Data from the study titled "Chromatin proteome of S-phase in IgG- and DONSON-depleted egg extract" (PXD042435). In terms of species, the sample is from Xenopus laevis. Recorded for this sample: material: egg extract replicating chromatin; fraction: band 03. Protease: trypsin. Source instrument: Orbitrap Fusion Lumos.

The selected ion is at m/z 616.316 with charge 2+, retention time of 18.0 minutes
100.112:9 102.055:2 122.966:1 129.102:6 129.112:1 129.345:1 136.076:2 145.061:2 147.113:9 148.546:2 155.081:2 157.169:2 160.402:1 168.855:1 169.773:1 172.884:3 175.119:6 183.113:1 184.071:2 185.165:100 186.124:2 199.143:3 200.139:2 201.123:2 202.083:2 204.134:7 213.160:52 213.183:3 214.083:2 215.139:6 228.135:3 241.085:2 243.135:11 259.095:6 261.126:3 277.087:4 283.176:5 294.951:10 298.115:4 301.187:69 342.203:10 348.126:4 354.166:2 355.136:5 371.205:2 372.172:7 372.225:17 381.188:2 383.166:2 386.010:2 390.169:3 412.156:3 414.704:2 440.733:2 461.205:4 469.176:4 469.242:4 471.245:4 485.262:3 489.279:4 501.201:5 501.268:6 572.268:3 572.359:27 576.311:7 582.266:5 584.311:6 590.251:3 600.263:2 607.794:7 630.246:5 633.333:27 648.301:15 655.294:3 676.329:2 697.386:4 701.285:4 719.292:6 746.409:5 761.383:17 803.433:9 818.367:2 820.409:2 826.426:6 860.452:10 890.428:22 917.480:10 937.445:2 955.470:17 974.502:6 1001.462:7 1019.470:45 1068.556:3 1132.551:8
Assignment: VLEELM(+15.99)EAPGK
Certainty: 99%
PTMs: oxidation on M6; Elemental formula: C53H90N12O19S; Explained intensity: 63%; Cleavages seen: 10 of 10; Precursor neutral mass: 1230.617 Da
Peak annotations: a2 (185.165); y3 (301.187); b2 (213.160); y9 (1019.470); y8 (890.428); y7 (761.383); y9-CH4SO (955.470); y4 (372.225); y6 (648.301); internal LE (243.135); b3 (342.203); y1 (147.113); y10 (1132.551); y9-H2O (1001.462); y2 (204.134); internal LE-CO (215.139); y5 (501.268); y1-H2O (129.102); y8-CH4SO (826.426); y3-H2O (283.176); internal M(+15.99)E (277.087); b4 (471.245); y7-CH4SO (697.386); internal LM(+15.99)EA (461.205); internal ELM(+15.99) (390.169); internal LEEL (485.262); y10-CH4SO (1068.556); internal LM(+15.99) (261.126); y2-H2O (186.124); internal PG (155.081); immonium E (102.055)